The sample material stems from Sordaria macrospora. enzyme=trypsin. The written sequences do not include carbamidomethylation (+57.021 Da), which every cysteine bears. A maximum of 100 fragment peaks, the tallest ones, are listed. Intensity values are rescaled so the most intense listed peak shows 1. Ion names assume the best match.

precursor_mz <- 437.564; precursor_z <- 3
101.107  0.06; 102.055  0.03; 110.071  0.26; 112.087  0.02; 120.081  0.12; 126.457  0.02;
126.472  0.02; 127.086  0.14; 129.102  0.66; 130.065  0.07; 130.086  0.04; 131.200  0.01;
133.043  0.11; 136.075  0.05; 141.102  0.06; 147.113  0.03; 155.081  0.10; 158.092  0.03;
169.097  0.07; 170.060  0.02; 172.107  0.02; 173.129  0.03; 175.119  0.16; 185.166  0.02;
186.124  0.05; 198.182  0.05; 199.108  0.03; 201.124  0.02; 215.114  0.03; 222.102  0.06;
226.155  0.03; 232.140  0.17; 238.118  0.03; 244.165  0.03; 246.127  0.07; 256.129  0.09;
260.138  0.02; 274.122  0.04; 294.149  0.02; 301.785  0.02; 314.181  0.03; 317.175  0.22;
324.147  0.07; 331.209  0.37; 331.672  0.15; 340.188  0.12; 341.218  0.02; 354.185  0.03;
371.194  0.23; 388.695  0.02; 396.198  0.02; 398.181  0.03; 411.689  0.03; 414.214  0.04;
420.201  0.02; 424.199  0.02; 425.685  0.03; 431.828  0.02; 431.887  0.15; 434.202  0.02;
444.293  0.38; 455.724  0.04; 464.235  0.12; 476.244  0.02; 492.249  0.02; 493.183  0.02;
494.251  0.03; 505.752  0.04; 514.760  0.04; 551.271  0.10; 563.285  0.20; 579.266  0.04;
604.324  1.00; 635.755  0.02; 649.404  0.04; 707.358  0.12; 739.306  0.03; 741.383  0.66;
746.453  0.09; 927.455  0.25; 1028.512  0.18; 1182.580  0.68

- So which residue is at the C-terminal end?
  Arginine [R].

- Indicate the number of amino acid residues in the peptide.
  11 residues in total.

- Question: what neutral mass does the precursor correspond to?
  In daltons, 1309.670, from (m/z − 1.00728) × 3.

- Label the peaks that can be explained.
  y1 +R (175.12) | y2 +G (232.14) | y3 +V (331.21) | y4 +I (444.29) | y5 +C (604.32) | y6 +H (741.38) | y6^2+ (371.19) | y7 +W (927.46) | y7^2+ (464.24) | y8 +T (1028.51) | y8^2+ (514.76) | y9^2+ +P (563.29) | y10 +G (1182.58) | b2 +KG (186.12) | b6 (707.36) | b6^2+ (354.19) | b7^2+ +C (434.20) | y1-NH3 (158.09) | y2-NH3 (215.11) | y3-NH3 (314.18) | y5-NH3^2+ (294.15) | y7-NH3^2+ (455.72) | y8-H2O^2+ (505.75) | b2-NH3 (169.10) | b7-NH3^2+ (425.69) | a1 (101.11) | precursor-NH3^3+ (431.89) | internal GP-CO (127.09) | internal GP (155.08) | internal PT (199.11) | internal GPT-H2O (238.12) | internal CI-CO (246.13) | internal GPT (256.13) | internal CI (274.12) | internal WH (324.15) | imm(H) (110.07) | imm(R-NH3) (112.09) | imm(C(cam)) (133.04)

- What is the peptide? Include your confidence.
  KGPTWHCIVGR (0.99)

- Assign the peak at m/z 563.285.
  For m/z 563.285, the assignment is y9^2+: the last 9 residues (PTWHCIVGR), charge 2+.

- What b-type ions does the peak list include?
  b2, b6 and b7.

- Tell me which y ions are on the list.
  y1, y2, y3, y4, y5, y6, y7, y8, y9 and y10.